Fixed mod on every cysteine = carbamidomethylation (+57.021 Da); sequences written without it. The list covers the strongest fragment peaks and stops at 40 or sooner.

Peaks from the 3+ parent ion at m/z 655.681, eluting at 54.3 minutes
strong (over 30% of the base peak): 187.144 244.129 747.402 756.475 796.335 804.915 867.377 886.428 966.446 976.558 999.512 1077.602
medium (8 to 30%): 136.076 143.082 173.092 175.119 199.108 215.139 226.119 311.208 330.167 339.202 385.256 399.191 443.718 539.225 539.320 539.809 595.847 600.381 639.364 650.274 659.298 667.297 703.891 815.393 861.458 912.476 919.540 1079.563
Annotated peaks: 804.915: y15^2+ | 187.144: TL-28 internal | 1077.602: y10 | 976.558: y9 | 756.475: y7 | 244.129: b3 | 747.402: y14^2+ | 385.256: y3 | 226.119: b3-18 | 600.381: y5 | 639.364: y12^2+ | 861.458: y16^2+ | 143.082: b2 | 919.540: y8 | 175.119: y1 | 136.076: Imm-Y | 215.139: TL internal | 703.891: y13^2+ | 595.847: y11^2+ | 330.167: TLD internal | 339.202: b4-18 | 173.092: AT internal
Best match: AATLDSESLTGYGVSKPLR, probability 99%
PTMs: none | Molecular formula: C85H141N23O30 | Backbone bonds with an ion: 14 of 18 | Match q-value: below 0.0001 | Taxon: Ectocarpus siliculosus | Observed mass: 1964.021 Da | Order taken from the database: G13-V14, S15-K16, P17-L18

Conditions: Sample from Ectocarpus siliculosus. Cleavage enzyme: trypsin. Instrument: Q Exactive HF-X; fragmentation: HCD.